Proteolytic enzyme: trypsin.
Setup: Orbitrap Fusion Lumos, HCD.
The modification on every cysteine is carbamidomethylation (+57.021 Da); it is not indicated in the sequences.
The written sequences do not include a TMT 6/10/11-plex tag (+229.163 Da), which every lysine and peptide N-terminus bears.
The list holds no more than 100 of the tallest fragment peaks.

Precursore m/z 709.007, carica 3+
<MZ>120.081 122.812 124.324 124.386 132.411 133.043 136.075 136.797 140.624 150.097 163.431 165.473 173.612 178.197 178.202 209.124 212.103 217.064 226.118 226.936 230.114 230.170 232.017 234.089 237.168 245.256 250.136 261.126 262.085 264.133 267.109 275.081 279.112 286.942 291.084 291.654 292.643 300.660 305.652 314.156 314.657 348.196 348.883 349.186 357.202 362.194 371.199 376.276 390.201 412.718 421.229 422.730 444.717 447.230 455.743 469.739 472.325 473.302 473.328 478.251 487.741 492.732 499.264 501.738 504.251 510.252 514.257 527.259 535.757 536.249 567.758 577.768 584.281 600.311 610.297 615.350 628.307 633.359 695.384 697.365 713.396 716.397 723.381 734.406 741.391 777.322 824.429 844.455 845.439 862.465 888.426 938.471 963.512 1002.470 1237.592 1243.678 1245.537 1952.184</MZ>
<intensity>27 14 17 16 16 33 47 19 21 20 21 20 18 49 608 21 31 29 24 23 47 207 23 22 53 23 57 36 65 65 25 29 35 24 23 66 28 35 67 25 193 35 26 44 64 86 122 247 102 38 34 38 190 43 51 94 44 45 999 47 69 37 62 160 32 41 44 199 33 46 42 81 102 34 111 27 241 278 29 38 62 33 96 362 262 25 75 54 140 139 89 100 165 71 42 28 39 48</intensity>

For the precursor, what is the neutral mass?
Take the m/z, subtract 1.00728, multiply what remains by 3, and you get 2123.999 Da.

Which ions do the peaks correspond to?
133.043 [immonium C(cam)], 212.103 [internal TQ-H2O], 230.114 [internal TQ], 230.170 [tag ion], 234.089 [internal M[+15.9949]N-CO], 237.168 [y2^2], 261.126 [internal IM[+15.9949]], 262.085 [internal M[+15.9949]N], 264.133 [b2^2], 275.081 [internal NC], 305.652 [b3-H2O^2], 314.657 [b3^2], 362.194 [b4-H2O^2], 371.199 [b4^2], 376.276 [y1], 390.201 [b1], 422.730 [y5-H2O^2], 444.717 [b5^2], 473.328 [y2], 492.732 [b6-H2O^2], 499.264 [a2], 501.738 [b6^2], 527.259 [b2], 600.311 [a3], 610.297 [b3-H2O], 615.350 [y3-H2O], 628.307 [b3], 633.359 [y3], 713.396 [a4], 716.397 [y4-H2O], 723.381 [b4-H2O], 734.406 [y4], 741.391 [b4], 824.429 [b5-CH4SO], 844.455 [y5-H2O], 845.439 [y5-NH3], 862.465 [y5], 888.426 [b5], 938.471 [b6-CH4SO], 963.512 [y6], 1002.470 [b6], 1237.592 [y8], 1245.537 [b8-H2O]

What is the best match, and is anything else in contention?
1. CHTIM[+15.9949]NCTQTCPK (prob. 0.99)